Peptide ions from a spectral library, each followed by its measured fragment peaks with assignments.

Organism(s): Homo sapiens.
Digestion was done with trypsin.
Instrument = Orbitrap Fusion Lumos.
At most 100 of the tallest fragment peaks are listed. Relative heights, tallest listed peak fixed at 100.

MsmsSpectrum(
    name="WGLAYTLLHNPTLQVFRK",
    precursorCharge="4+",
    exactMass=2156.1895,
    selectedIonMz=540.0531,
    mz=[157.13,159.09,170.04,170.06,171.11,175.12,178.22,181.10,183.11,193.08,193.10,198.13,199.11,207.11,215.14,221.09,227.08,242.15,243.13,244.11,251.15,252.11,294.18,312.17,322.19,330.20,330.69,336.15,340.16,357.19,360.19,364.23,365.19,395.75,411.20,413.90,421.26,425.27,430.27,431.23,435.27,435.90,450.28,478.28,494.80,531.55,531.80,535.80,536.05,545.28,546.27,548.35,549.35,551.35,551.82,574.27,576.80,579.32,601.01,611.84,620.35,657.30,659.31,660.38,661.44,666.84,675.31,675.85,676.89,677.40,733.43,742.39,762.49,770.38,772.47,775.45,783.96,788.41,790.49,801.44,813.42,841.52,842.51,848.43,856.48,856.98,859.54,865.49,892.52,892.99,901.01,940.50,971.57,983.52,988.59,1038.54,1085.61,1102.63,1152.58,1239.69],
    intensity=[3,41,2,29,16,3,3,4,2,2,35,3,12,7,2,3,9,8,2,11,5,10,6,3,9,3,4,3,5,3,3,3,3,2,8,3,7,2,100,2,12,3,16,3,5,2,2,6,5,3,4,18,28,2,4,4,10,4,3,3,15,6,2,10,31,8,6,3,7,33,6,5,30,3,10,4,14,3,13,2,3,5,2,6,3,4,60,9,2,2,15,2,3,2,26,2,3,13,3,5],
    annotation=["","imm W","","","","","","","","","","","","","","","","int(GLA)","","b2+","","","","","","y8+++","y5-NH3++","int(AYT)","","b3+","","int(LLH)","int(LHN)","y6++","","y10+++","","","","","","","y3+","int(LLHN)","y8++","","","prec-NH3++++","prec-NH3++++ iso1","","","","y4+","","y9++","","b10-NH3++","","y15+++","y10-NH3++","y10++","","","y5-NH3+","","","","b12-NH3++","y11++","y5+","y12++","","","","","","y13++","","y6+","","","","","","y14-H2O++","y14-NH3++","","y14++","","","y15++","","y8-NH3+","","y8+","","y9-NH3+","y9+","b10-NH3+","y10+"]
)
Confidence in the match: very strong